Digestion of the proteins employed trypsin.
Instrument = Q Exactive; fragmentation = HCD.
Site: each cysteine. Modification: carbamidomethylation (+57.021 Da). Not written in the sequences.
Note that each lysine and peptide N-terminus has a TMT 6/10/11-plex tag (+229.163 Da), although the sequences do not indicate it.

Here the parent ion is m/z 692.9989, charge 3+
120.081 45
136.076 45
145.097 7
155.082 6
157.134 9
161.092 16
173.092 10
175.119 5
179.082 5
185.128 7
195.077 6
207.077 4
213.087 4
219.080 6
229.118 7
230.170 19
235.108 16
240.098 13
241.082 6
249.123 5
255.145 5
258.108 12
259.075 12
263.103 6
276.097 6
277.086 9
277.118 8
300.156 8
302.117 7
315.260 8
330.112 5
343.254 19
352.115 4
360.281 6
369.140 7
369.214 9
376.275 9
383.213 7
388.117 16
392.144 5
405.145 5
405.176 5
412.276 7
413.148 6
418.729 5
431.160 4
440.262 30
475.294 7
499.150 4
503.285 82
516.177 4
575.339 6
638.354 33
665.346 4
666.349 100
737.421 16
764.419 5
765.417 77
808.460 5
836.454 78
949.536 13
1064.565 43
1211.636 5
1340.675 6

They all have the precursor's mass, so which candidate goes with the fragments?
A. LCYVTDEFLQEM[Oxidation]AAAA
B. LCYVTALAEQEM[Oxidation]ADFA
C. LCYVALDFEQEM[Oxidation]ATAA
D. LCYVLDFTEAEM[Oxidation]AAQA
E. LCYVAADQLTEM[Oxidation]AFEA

C
Totals of matched b and y ions: 5 for A, 4 for B, 10 for C, 4 for D and 5 for E.

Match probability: 99%
Peaks accounted for: b3 at 666.349, b2 at 503.285, b5 at 836.454, b4 at 765.417, Imm-F at 120.081, Imm-Y at 136.076, b7 at 1064.565, a3 at 638.354, cleaved tag at 230.170, b1 at 343.254, a4 at 737.421, y2 at 161.092, internal DF-CO at 235.108, internal EQ-H2O at 240.098, b6 at 949.536, internal EM[Oxidation]-H2O at 259.075, internal EQ at 258.108, internal AT at 173.092, internal EM[Oxidation] at 277.086, internal AL-CO at 157.134, internal ALD at 300.156, internal FE at 277.118, a1 at 315.260, internal AL at 185.128, internal LD at 229.118, internal AT-CO at 145.097, a2 at 475.294, internal DF at 263.103, internal M[Oxidation]A at 219.080, b9 at 1340.675, internal AT-H2O at 155.082, a5 at 808.460, internal DFE at 392.144, internal QEM[Oxidation] at 405.145, b8 at 1211.636, internal FE-CO at 249.123, internal FEQ at 405.176